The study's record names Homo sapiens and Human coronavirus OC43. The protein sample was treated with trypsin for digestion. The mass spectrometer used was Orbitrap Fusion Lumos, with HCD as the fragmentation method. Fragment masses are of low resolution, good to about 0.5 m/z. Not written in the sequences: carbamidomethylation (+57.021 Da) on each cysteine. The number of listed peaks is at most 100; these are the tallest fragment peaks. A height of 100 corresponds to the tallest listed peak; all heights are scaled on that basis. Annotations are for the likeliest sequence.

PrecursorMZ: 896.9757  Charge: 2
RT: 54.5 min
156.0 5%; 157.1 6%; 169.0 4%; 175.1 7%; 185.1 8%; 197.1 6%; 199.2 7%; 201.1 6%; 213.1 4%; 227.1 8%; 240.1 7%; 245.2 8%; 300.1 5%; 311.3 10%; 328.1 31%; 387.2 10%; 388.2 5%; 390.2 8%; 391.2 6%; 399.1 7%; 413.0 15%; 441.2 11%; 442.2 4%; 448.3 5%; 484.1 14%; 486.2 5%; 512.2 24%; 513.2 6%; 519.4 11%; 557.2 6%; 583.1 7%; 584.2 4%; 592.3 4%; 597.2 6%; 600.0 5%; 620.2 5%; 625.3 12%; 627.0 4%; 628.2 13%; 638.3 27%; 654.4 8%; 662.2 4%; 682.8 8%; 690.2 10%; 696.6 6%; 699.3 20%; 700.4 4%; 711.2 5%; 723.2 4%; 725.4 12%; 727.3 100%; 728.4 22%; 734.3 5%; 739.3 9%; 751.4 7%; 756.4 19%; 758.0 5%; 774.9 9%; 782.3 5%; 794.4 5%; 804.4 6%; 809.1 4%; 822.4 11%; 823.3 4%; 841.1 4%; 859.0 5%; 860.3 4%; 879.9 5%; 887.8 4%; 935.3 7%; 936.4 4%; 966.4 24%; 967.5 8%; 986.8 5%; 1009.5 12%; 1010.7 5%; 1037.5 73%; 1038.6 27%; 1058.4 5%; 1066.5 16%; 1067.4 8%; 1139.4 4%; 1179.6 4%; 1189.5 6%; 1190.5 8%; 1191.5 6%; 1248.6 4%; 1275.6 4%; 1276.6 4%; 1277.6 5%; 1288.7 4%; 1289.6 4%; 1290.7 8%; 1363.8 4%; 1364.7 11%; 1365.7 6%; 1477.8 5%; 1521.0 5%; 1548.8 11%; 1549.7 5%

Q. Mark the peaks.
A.
y2-H2O: 227.1
y2: 245.2
a3: 387.2
b4: 486.2
b11(2+): 519.4
b5: 557.2
b13(2+): 625.3
b6: 628.2
b14(2+): 682.8
a7: 699.3
b7: 727.3
b7 M+1: 728.4
b15(2+) or y7-NH3: 739.3
y7: 756.4
b16(2+): 774.9
b10: 966.4
b10 M+1: 967.5
b11: 1037.5
b11 M+1: 1038.6
y11: 1066.5
y11 M+1: 1067.4
b14: 1364.7
b14 M+1: 1365.7
b15: 1477.8
b16: 1548.8
b16 M+1: 1549.7

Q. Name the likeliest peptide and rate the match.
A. REEAAAVPAAAPDDLALL
Match confidence: high
Could also be: none

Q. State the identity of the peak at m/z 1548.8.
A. What appears at m/z 1548.8 is b16, namely the first 16 residues (REEAAAVPAAAPDDLA), charge 1+.

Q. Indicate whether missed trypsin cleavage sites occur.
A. Number missed: 1, directly after R1.